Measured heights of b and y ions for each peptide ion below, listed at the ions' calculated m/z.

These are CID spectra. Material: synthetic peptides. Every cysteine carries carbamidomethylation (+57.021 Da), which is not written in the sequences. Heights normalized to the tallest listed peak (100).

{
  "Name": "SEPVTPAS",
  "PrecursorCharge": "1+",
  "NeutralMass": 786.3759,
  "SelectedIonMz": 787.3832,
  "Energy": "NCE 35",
  "peaks": {"274.140": [12, "y3"],"375.187": [12, "y4"],"413.203": [1, "b4"],"514.251": [62, "b5"],"571.309": [100, "y6"],"611.304": [2, "b6"],"682.341": [13, "b7"]}
}

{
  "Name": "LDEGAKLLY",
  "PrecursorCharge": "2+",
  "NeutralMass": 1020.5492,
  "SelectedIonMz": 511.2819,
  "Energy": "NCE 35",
  "peaks": {"182.081": [45, "y1"],"229.118": [28, "b2"],"295.165": [11, "y2"],"358.161": [11, "b3"],"364.203": [1, "b7^2+"],"397.226": [7, "y7^2+"],"408.249": [3, "y3"],"415.182": [3, "b4"],"420.745": [11, "b8^2+"],"454.740": [6, "y8^2+"],"486.219": [10, "b5"],"536.344": [14, "y4"],"607.381": [6, "y5"],"614.314": [5, "b6"],"664.403": [29, "y6"],"727.398": [18, "b7"],"793.445": [45, "y7"],"840.483": [100, "b8"],"908.472": [7, "y8"]}
}

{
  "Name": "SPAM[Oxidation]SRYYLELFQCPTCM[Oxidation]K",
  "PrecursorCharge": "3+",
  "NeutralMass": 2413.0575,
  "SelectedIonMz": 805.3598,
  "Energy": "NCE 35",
  "peaks": {"294.148": [4, "y2"],"326.643": [2, "y5^2+"],"403.165": [1, "b4"],"406.659": [8, "y6^2+"],"454.179": [9, "y3"],"470.688": [11, "y7^2+"],"486.716": [4, "b8^2+"],"490.197": [2, "b5"],"543.258": [9, "b9^2+"],"544.222": [16, "y8^2+"],"555.227": [7, "y4"],"600.764": [13, "y9^2+"],"607.779": [56, "b10^2+"],"646.298": [7, "b6"],"652.279": [83, "y5"],"664.321": [100, "b11^2+"],"665.285": [30, "y10^2+"],"721.827": [3, "y11^2+"],"737.855": [69, "b12^2+"],"809.361": [3, "b7"],"812.310": [24, "y6"],"881.900": [98, "b14^2+"],"884.891": [3, "y13^2+"],"930.426": [3, "b15^2+"],"940.369": [41, "y7"],"962.941": [2, "y14^2+"],"972.424": [9, "b8"],"980.950": [13, "b16^2+"],"1006.457": [2, "y15^2+"],"1060.966": [12, "b17^2+"],"1079.975": [2, "y16^2+"],"1085.508": [9, "b9"],"1087.437": [31, "y8"],"1115.494": [3, "y17^2+"],"1134.483": [17, "b18^2+"],"1164.020": [1, "y18^2+"],"1200.521": [8, "y9"],"1214.551": [20, "b10"],"1327.635": [14, "b11"],"1329.564": [8, "y10"],"1474.703": [6, "b12"],"1602.762": [3, "b13"]}
}

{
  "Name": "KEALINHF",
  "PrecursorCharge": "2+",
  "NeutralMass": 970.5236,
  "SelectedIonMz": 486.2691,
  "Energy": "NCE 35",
  "peaks": {"166.086": [11, "y1"],"258.145": [12, "b2"],"303.145": [27, "y2"],"322.182": [2, "y5^2+"],"329.182": [6, "b3"],"357.700": [2, "y6^2+"],"403.730": [81, "b7^2+"],"417.188": [34, "y3"],"422.222": [2, "y7^2+"],"442.266": [13, "b4"],"530.272": [27, "y4"],"555.350": [21, "b5"],"643.356": [21, "y5"],"669.393": [31, "b6"],"714.393": [85, "y6"],"806.452": [19, "b7"],"843.436": [100, "y7"]}
}

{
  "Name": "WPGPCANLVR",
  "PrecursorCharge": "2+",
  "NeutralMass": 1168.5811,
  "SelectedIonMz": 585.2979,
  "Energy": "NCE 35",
  "peaks": {"175.119": [2, "y1"],"274.187": [5, "y2"],"284.139": [5, "b2"],"341.161": [6, "b3"],"366.695": [2, "y6^2+"],"387.271": [4, "y3"],"415.221": [11, "y7^2+"],"438.214": [1, "b4"],"443.732": [30, "y8^2+"],"492.258": [100, "y9^2+"],"501.314": [9, "y4"],"572.352": [11, "y5"],"732.382": [8, "y6"],"829.435": [56, "y7"],"886.456": [40, "y8"],"896.408": [2, "b8"],"983.509": [17, "y9"],"995.477": [4, "b9"]}
}

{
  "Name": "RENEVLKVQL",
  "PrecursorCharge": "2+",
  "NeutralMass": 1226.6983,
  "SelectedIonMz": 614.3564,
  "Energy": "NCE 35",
  "peaks": {"260.160": [16, "y2"],"286.151": [2, "b2"],"359.229": [14, "y3"],"371.198": [1, "b6^2+"],"400.194": [3, "b3"],"435.246": [3, "b7^2+"],"471.785": [4, "y8^2+"],"484.780": [46, "b8^2+"],"487.324": [21, "y4"],"529.237": [24, "b4"],"548.809": [55, "b9^2+"],"600.408": [12, "y5"],"628.305": [30, "b5"],"699.476": [6, "y6"],"741.389": [100, "b6"],"869.484": [88, "b7"],"942.562": [1, "y8"],"968.552": [80, "b8"],"1071.604": [1, "y9"]}
}

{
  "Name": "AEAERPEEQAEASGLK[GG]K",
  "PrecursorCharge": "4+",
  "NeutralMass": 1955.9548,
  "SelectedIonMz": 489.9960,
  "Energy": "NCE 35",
  "peaks": {"201.087": [10, "b2"],"272.124": [1, "b3"],"280.182": [1, "y4^2+"],"323.698": [5, "y5^2+"],"359.216": [4, "y6^2+"],"389.251": [3, "y2"],"423.738": [1, "y7^2+"],"456.707": [3, "b8^2+"],"459.256": [1, "y8^2+"],"467.572": [3, "y12^3+"],"502.335": [2, "y3"],"520.736": [5, "b9^2+"],"556.254": [11, "b10^2+"],"557.268": [2, "b5"],"559.356": [8, "y4"],"562.620": [2, "y14^3+"],"586.299": [100, "y15^3+"],"587.807": [1, "y10^2+"],"604.290": [1, "b16^3+"],"620.776": [7, "b11^2+"],"629.313": [5, "y16^3+"],"646.388": [7, "y5"],"656.294": [8, "b12^2+"],"717.425": [4, "y6"],"728.321": [1, "b14^2+"]}
}

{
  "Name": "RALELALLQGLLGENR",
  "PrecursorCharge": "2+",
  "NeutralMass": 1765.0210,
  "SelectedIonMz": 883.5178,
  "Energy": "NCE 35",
  "peaks": {"289.162": [31, "y2"],"341.230": [6, "b3"],"418.204": [4, "y3"],"440.784": [8, "b8^2+"],"470.272": [35, "b4"],"475.226": [10, "y4"],"533.324": [6, "b10^2+"],"556.825": [6, "y10^2+"],"583.356": [15, "b5"],"588.310": [10, "y5"],"589.866": [4, "b11^2+"],"592.343": [2, "y11^2+"],"646.408": [4, "b12^2+"],"648.885": [4, "y12^2+"],"654.393": [23, "b6"],"674.919": [6, "b13^2+"],"701.394": [6, "y6"],"713.407": [8, "y13^2+"],"739.440": [29, "b14^2+"],"758.416": [31, "y7"],"767.477": [33, "b7"],"769.949": [6, "y14^2+"],"796.462": [6, "b15^2+"],"886.474": [2, "y8"],"999.558": [27, "y9"],"1008.620": [35, "b9"],"1065.641": [15, "b10"],"1112.642": [25, "y10"],"1178.726": [29, "b11"],"1183.679": [35, "y11"],"1291.810": [40, "b12"],"1296.763": [81, "y12"],"1348.831": [21, "b13"],"1425.806": [8, "y13"],"1477.874": [100, "b14"],"1538.890": [10, "y14"],"1591.917": [17, "b15"],"1609.927": [29, "y15"]}
}

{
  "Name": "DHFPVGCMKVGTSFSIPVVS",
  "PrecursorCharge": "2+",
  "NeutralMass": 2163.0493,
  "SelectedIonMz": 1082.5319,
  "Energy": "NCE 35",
  "peaks": {"400.162": [22, "b3"],"401.239": [44, "y4"],"514.324": [3, "y5"],"586.273": [1, "b10^2+"],"596.283": [12, "b5"],"601.356": [2, "y6"],"610.848": [1, "y12^2+"],"614.784": [4, "b11^2+"],"653.304": [4, "b6"],"665.308": [2, "b12^2+"],"676.368": [1, "y13^2+"],"708.824": [2, "b13^2+"],"748.424": [2, "y7"],"756.383": [2, "y14^2+"],"782.358": [8, "b14^2+"],"784.894": [3, "y15^2+"],"813.335": [11, "b7"],"825.874": [5, "b15^2+"],"834.428": [3, "y16^2+"],"835.456": [3, "y8"],"882.416": [63, "b16^2+"],"930.942": [7, "b17^2+"],"936.504": [4, "y9"],"944.375": [14, "b8"],"956.489": [23, "y18^2+"],"980.476": [35, "b18^2+"],"993.525": [6, "y10"],"1025.018": [27, "y19^2+"],"1030.011": [96, "b19^2+"],"1072.470": [6, "b9"],"1092.594": [1, "y11"],"1171.539": [8, "b10"],"1220.688": [5, "y12"],"1228.560": [4, "b11"],"1329.608": [8, "b12"],"1351.729": [4, "y13"],"1416.640": [5, "b13"],"1511.760": [9, "y14"],"1563.708": [11, "b14"],"1568.781": [9, "y15"],"1650.740": [4, "b15"],"1667.849": [2, "y16"],"1763.824": [100, "b16"],"1764.902": [86, "y17"],"1911.971": [4, "y18"]}
}